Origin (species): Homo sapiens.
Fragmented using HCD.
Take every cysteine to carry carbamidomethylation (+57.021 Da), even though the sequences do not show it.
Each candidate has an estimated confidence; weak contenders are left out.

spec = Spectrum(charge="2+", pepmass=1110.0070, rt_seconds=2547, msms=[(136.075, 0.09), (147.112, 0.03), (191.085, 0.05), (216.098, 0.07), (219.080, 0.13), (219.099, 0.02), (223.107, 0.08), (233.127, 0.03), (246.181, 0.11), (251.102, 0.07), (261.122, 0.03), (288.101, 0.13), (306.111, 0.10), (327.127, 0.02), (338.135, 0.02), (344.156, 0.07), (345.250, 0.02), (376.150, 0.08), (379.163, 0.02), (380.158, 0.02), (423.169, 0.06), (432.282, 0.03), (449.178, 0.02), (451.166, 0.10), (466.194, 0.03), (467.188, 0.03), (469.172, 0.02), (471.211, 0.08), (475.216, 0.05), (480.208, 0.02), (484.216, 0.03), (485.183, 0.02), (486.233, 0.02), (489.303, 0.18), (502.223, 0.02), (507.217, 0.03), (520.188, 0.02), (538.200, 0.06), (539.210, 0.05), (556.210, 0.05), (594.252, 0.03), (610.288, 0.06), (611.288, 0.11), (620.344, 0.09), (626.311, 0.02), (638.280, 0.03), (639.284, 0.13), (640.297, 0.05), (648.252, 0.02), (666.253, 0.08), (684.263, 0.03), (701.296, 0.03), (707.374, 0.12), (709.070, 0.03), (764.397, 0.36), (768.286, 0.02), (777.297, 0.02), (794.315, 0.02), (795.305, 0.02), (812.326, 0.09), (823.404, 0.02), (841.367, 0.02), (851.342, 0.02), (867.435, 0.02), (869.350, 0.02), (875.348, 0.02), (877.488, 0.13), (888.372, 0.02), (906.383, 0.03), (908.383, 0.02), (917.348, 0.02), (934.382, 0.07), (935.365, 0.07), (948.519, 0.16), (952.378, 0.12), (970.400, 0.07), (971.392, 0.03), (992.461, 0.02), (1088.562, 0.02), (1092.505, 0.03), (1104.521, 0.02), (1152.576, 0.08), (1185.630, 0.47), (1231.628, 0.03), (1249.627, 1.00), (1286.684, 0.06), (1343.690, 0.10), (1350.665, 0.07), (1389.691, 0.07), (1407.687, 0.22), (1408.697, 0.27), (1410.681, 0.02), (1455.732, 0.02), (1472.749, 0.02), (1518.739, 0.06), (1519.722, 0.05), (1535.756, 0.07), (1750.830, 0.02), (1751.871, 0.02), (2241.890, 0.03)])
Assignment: SMSYSQQGTPGM[Oxidation]ALGSMGSVVK
Match probability: 99%
Modified residues: oxidation on M12
Elemental formula: C91H151N25O33S3
Precursor mass error: -3.3 ppm
Bonds covered: 19 of 21
From protein: Transcription factor SOX-2 (SOX2, P48431)
Organism: Homo sapiens
Stretches of unproven order: S1-M2, G11-M12
Peak assignments:
- Y immonium, 136.08
- y1, 147.11
- a2, 191.09
- int. SQ, 216.10
- b2, 219.08
- int. SY-CO, 223.11
- y2, 246.18
- int. SY, 251.10
- b3-H2O, 288.10
- b3, 306.11
- int. SYS, 338.14
- int. SQQ, 344.16
- y3, 345.25
- int. YSQ, 379.16
- y4, 432.28
- b4-H2O, 451.17
- int. SYSQ, 466.19
- b4, 469.17
- y5, 489.30
- int. YSQQ, 507.22
- b5-H2O, 538.20
- b5, 556.21
- y6, 620.34
- b6-H2O, 666.25
- b6, 684.26
- y7, 707.37
- y8, 764.40
- b7-H2O, 794.32
- b7-NH3, 795.31
- b7, 812.33
- y17-H2O++, 823.40
- b8-H2O, 851.34
- b8, 869.35
- y9, 877.49
- y10, 948.52
- b9-H2O, 952.38
- b9, 970.40
- y20-NH3++, 992.46
- y12, 1152.58
- y13-CH4SO, 1185.63
- y13-H2O, 1231.63
- y13, 1249.63
- y14-CH4SO, 1286.68
- y15-CH4SO, 1343.69
- y14, 1350.67
- y15-H2O, 1389.69
- y15, 1407.69
- y15 iso1, 1408.70
- y16-NH3, 1518.74
- y16, 1535.76
- y18, 1750.83